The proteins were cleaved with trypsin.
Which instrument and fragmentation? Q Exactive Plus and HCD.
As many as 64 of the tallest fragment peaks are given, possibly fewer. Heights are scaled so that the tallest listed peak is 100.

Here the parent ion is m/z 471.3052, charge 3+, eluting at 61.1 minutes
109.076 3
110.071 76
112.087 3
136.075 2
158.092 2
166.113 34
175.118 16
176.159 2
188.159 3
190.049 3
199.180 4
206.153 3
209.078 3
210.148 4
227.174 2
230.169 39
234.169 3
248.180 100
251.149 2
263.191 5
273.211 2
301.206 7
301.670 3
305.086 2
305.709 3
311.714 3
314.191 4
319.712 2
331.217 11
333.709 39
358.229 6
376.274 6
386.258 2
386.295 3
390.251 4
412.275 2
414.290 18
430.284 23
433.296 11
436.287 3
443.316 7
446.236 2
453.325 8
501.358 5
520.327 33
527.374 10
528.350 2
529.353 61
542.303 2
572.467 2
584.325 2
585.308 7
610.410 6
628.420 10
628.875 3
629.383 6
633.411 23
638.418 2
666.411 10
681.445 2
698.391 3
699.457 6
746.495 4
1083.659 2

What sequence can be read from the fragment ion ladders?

The precursor at m/z 471.3052 with charge 3+ has a neutral mass of 1410.894 Da.

The y ladder begins at 19.018 (water plus a proton) and is read from the C-terminus:
y1 376.274: +357.256 = K(+229.16)
y2 433.296: +57.022 = G
y3 520.327: +87.031 = S
y4 633.411: +113.084 = L/I
y5 746.495: +113.084 = L/I
What is left from the last y ion to MH+: 665.41 = a gap, not read here

b series, N-terminal end first, starting from the mass of a proton (1.007):
b1 331.217: +330.210 = T with the terminal +229.16
b2 430.284: +99.067 = V
b3 529.353: +99.069 = V
b4 666.411: +137.058 = H

[TMT6plex]-TVVHLLSGK[TMT6plex] is the matched peptide, and its calculated mass is 1410.896 Da. The ladders do not distinguish L from I.

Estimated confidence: near certain, 99%
Fragment annotation:
376.274 → y1
433.296 → y2
520.327 → y3
633.411 → y4
746.495 → y5
331.217 → b1
430.284 → b2
529.353 → b3
666.411 → b4
333.709 → b4^2
390.251 → b5^2
412.275 → b2-18
501.358 → a3
638.418 → a4
199.180 → internal LL-28
227.174 → internal LL
251.149 → internal HL
110.071 → imm(H)
230.169 → tag ion